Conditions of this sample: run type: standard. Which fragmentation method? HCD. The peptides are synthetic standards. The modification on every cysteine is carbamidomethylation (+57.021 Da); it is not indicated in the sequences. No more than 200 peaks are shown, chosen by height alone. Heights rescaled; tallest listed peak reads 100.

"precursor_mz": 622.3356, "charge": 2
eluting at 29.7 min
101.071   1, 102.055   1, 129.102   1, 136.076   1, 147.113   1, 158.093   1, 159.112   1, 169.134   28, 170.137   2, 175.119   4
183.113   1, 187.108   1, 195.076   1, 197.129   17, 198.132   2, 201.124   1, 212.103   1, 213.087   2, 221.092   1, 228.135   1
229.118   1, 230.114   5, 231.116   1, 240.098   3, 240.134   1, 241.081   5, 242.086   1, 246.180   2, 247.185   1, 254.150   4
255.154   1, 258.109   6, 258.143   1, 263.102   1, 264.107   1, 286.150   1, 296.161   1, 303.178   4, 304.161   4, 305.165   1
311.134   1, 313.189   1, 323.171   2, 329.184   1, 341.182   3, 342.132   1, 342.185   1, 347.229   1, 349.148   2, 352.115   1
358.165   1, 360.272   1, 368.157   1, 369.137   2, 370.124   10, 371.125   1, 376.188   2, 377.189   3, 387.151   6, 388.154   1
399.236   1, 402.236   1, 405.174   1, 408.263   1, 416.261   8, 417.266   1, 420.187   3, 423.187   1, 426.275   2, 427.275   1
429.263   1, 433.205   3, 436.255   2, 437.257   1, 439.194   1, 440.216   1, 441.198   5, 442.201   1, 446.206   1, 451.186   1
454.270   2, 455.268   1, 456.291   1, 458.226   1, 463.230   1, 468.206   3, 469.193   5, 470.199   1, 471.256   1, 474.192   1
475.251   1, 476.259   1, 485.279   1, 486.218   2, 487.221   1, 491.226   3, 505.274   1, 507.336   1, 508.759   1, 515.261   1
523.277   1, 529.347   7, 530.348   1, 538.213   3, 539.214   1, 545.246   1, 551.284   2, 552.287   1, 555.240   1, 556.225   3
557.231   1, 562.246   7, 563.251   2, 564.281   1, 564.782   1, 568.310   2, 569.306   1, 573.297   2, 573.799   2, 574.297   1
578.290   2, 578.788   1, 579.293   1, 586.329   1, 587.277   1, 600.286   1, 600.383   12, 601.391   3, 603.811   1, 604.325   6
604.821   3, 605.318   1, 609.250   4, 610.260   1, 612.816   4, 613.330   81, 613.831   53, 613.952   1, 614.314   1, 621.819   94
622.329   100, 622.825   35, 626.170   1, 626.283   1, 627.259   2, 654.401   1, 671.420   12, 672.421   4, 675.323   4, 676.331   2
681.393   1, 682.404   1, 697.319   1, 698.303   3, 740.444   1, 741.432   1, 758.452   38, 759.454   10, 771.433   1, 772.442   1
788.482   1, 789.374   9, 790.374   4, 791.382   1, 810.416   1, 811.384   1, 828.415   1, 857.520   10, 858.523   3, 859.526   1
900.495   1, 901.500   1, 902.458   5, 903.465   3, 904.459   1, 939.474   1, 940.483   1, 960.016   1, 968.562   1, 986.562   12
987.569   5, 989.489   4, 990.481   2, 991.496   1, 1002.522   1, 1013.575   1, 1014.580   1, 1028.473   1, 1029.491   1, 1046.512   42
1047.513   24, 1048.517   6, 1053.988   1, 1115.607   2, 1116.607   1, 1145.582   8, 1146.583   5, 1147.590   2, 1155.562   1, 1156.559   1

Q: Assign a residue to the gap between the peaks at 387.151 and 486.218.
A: The match is valine (V): gap 99.067, residue mass 99.068.

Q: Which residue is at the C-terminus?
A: Residue: arginine (R).

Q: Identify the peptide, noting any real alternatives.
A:
1. QEEVSAAIIQR [firm, 99%]

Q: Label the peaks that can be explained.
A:
101.071: a1
102.055: immonium E
158.093: y1-NH3
159.112: internal VS-CO
175.119: y1
187.108: internal VS
201.124: internal EV-CO
229.118: internal EV
230.114: a2
231.116: a2 isotope
240.098: b2-H2O
240.134: internal VSA-H2O
241.081: b2-NH3
242.086: b2-NH3 isotope
258.109: b2
258.143: internal VSA
286.150: y2-NH3
303.178: y2
329.184: internal VSAA
369.137: b3-H2O
370.124: b3-NH3
371.125: b3-NH3 isotope
387.151: b3
388.154: b3 isotope
399.236: y3-NH3
416.261: y3
417.266: y3 isotope
429.263: y8 2+
458.226: a4
468.206: b4-H2O
469.193: b4-NH3
470.199: b4-NH3 isotope
486.218: b4
487.221: b4 isotope
529.347: y4
530.348: y4 isotope
555.240: b5-H2O
556.225: b5-NH3
557.231: b5-NH3 isotope
600.383: y5
601.391: y5 isotope
613.330: precursor-H2O 2+
613.831: precursor-H2O 2+ isotope
626.283: b6-H2O
627.259: b6-NH3
671.420: y6
672.421: y6 isotope
697.319: b7-H2O
698.303: b7-NH3
740.444: y7-H2O
741.432: y7-NH3
758.452: y7
759.454: y7 isotope
811.384: b8-NH3
828.415: b8
857.520: y8
858.523: y8 isotope
859.526: y8 2nd isotope
968.562: y9-H2O
986.562: y9
987.569: y9 isotope
1115.607: y10
1116.607: y10 isotope

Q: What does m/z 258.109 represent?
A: The peak at m/z 258.109 comes from b2, that is, the first 2 residues (QE), charge 1+.

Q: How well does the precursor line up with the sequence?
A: -0.1 ppm, based on a calculated m/z of 622.3357.

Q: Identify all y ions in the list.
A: y1, y2, y3, y4, y5, y6, y7, y8, y9 and y10.

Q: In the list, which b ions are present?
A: b2, b3, b4 and b8.